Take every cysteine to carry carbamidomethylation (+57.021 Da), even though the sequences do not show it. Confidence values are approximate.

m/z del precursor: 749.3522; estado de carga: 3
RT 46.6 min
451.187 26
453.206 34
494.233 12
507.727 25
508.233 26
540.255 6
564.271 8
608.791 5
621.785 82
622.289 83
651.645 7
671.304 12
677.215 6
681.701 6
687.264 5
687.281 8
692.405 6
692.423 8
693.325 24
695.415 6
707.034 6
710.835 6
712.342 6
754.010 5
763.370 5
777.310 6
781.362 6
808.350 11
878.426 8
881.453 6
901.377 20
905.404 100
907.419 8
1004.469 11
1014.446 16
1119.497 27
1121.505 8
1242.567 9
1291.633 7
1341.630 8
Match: DRHDYVDLIDVPDSYNGPR
Assignment confidence: 0.90
Elemental formula: C97H144N28O34
Calculated mass: 2245.0400 Da
Precursor error: -2.3 ppm
Share of listed intensity explained: 78%
Cleavages seen: 8 of 18
Order not shown by the fragments: D1-Y5, V6-D7, S14-R19
Peak identities: y8 = 905.40, b10 2+ iso1 = 622.29, b10 2+ = 621.79, y8 2+ = 453.21, y10 = 1119.50, b8 2+ iso1 = 508.23, b7 2+ = 451.19, b8 2+ = 507.73, y6 = 693.33, b7 = 901.38, b8 = 1014.45, y9 = 1004.47, y7 = 808.35, b10 = 1242.57, b11 = 1341.63, b5 = 687.28, b9 2+ = 564.27, b12-H2O 2+ = 710.84

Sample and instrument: Sample details: organism: Macaca fascicularis; material: sperm. The protease here was trypsin. Instrument for these spectra: timsTOF Pro.